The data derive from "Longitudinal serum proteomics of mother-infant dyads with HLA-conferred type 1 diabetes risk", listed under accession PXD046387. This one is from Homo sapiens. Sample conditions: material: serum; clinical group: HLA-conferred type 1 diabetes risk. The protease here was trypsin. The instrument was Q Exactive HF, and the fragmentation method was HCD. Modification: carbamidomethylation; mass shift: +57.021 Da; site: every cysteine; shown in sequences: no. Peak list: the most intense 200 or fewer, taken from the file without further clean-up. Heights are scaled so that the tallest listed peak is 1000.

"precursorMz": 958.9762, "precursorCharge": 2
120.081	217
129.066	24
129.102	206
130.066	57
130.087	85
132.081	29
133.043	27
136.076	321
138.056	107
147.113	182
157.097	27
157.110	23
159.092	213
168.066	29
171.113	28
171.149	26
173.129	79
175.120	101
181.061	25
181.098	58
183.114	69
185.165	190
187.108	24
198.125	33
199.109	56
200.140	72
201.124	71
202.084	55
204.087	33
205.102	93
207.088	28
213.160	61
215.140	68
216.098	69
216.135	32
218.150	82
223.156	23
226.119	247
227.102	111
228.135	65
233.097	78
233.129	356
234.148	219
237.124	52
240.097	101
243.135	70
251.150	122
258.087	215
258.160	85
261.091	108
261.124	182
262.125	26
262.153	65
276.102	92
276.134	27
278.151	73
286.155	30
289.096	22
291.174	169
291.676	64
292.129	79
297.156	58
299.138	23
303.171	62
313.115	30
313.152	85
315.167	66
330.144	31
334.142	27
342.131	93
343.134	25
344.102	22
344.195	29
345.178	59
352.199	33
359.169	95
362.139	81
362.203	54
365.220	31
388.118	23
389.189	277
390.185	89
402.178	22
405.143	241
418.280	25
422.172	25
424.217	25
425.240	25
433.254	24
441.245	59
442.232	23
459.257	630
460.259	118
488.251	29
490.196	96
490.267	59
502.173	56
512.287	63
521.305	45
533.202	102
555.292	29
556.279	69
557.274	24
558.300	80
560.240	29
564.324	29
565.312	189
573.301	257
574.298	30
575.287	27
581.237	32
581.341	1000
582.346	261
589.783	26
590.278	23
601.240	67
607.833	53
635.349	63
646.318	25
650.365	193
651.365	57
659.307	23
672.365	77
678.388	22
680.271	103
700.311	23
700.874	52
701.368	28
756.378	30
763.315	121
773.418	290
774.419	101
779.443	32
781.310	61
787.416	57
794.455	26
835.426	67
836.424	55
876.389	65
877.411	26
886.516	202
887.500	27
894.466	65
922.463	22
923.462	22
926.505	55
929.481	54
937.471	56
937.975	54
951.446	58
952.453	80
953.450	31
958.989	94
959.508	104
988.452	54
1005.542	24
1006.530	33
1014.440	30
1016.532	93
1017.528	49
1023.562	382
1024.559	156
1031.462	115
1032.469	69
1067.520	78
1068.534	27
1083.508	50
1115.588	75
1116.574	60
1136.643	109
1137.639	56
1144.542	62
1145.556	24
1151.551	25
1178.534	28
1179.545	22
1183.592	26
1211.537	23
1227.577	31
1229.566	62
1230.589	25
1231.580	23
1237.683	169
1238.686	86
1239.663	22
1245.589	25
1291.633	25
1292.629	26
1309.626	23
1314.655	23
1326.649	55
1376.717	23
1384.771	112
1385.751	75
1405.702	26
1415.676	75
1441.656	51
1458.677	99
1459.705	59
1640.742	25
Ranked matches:
  [Carbamyl]-TMEQFTIHLTVNPQSK (0.85)
Modified residues: carbamylation on the N-terminus; Molecular formula: C83H133N23O27S; Precursor error: -4.4 ppm; Explained intensity: 37%; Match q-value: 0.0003; Protein match: Inter-alpha-trypsin inhibitor heavy chain H1 (ITIH1, P19827); Position in protein: 142-157; Protein's organism: Homo sapiens
Fragment matches: 459.257 y(4); 1023.562 y(9); 773.418 y(7); 573.301 y(5); 405.143 b(3); 234.148 y(2); 120.081 immonium F; 258.087 b(2)-H2O; 129.102 y(1)-H2O; 886.516 y(8); 147.113 y(1); 1237.683 y(11); 1024.559 y(9) isotope; 763.315 b(6)-H2O; 460.259 y(4) isotope; 1031.462 b(8); 1384.771 y(12); 1136.643 y(10); 680.271 b(5); 533.202 b(4); 774.419 y(7) isotope; 1458.677 b(12); 276.102 b(2); 1238.686 y(11) isotope; 313.152 int PQS; 130.087 y(1)-NH3; 672.365 y(6); 1032.469 b(8) isotope; 556.279 y(5)-NH3; 315.167 int TVN; 876.389 b(7)-H2O; 512.287 y(9)^2+; 1144.542 b(9); 781.310 b(6); 345.178 y(3)-NH3; 490.267 int QFTI; 441.245 y(4)-H2O; 297.156 int TVN-H2O; 1137.639 y(10) isotope; 1326.649 b(11)-H2O; 362.203 y(3); 1441.656 b(12)-NH3; 352.199 int TIH; 1006.530 y(9)-NH3; 216.135 y(2)-H2O; 1227.577 b(10)-H2O; 756.378 y(7)-NH3; 1014.440 b(8)-NH3; 555.292 y(5)-H2O; 344.195 y(3)-H2O; 877.411 b(15)-NH3^2+; 1245.589 b(10); 1005.542 y(9)-H2O; 442.232 y(4)-NH3